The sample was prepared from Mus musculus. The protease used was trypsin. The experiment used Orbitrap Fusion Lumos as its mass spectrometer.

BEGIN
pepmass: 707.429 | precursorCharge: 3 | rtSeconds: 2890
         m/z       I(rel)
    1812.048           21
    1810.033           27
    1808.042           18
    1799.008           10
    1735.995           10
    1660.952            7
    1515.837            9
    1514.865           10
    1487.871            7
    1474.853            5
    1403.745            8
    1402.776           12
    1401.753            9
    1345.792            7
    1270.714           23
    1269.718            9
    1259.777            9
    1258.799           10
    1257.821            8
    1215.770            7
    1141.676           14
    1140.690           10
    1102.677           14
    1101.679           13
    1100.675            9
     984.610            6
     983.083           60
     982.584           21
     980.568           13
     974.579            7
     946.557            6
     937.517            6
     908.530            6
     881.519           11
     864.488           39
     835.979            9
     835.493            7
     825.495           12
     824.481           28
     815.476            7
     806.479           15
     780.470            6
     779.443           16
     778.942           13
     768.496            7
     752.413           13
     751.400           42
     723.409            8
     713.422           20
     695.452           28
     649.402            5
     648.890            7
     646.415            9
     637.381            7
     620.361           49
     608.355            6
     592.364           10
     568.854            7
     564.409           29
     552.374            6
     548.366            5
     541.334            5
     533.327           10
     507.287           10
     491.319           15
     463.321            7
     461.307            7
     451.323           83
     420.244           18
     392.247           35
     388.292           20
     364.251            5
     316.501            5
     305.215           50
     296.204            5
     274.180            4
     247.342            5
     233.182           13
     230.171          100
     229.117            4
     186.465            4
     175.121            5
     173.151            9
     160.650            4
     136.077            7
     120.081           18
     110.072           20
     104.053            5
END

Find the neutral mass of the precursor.
2119.265 Da = 3 × (m/z − 1.00728).

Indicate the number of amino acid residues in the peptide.
Its length is 10 residues.

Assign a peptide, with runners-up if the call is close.
  (+304.21)-SVEMLK(+304.21)EMIK(+304.21): 99%

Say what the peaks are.
451.323 y1
564.409 y2
695.452 y3
824.481 y4
815.476 y8++
392.247 b1
491.319 b2
620.361 b3
751.400 b4
864.488 b5
648.890 b6++
713.422 b7++
778.942 b8++
835.493 b9++
806.479 y4-H2O
364.251 a1
463.321 a2
592.364 a3
723.409 a4
104.053 M immonium
305.215 intact tag
779.443 b8++ M+1

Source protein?
Pyruvate kinase PKM (Pkm, P52480), residues 57 to 66.